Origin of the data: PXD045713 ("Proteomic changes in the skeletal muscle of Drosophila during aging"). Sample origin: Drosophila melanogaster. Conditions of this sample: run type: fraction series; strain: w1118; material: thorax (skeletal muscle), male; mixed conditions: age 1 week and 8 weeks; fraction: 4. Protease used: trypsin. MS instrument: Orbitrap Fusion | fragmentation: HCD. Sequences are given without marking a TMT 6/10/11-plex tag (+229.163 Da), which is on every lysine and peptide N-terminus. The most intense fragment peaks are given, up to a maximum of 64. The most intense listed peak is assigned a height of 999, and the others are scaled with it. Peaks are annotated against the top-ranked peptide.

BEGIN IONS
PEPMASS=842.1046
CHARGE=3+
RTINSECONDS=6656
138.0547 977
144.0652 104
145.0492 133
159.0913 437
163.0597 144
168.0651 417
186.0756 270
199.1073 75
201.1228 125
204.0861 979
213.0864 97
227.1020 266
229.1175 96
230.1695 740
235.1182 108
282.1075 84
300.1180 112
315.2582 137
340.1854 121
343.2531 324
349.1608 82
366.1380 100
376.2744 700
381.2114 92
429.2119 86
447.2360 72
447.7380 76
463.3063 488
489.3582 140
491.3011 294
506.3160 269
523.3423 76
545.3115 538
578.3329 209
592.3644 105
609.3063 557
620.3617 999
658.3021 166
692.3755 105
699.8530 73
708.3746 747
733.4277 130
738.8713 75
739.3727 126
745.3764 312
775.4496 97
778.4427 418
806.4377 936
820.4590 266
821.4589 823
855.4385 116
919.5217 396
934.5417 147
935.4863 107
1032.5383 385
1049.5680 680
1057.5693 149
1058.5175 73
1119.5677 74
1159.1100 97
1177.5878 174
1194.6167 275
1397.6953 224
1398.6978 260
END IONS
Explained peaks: 821.4589 -> b(5)+, 708.3746 -> b(4)+, 230.1695 -> intact tag, 376.2744 -> y(1)+, 1049.5680 -> b(7)+, 609.3063 -> b(3)+, 1032.5383 -> y(7)+, 491.3011 -> y(2)+, 820.4590 -> y(5)+, 934.5417 -> b(6)+, 733.4277 -> y(4)+, 300.1180 -> int SPD, 935.4863 -> y(6)+, 282.1075 -> int SPD-H2O, 1119.5677 -> y(8)+
Interpretation: YTDVIIDIENSPDSLEDK
Reliability: 99%
Alternatives: none in contention
Chemical formula: C105[13C]8H180N22[15N]2O40
Cleavages seen: 12 of 17
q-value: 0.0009
Protein match: Muscle-specific protein 300 kDa (Msp300, M9MRD1)
Location: 7365-7382
Protein's organism: Drosophila melanogaster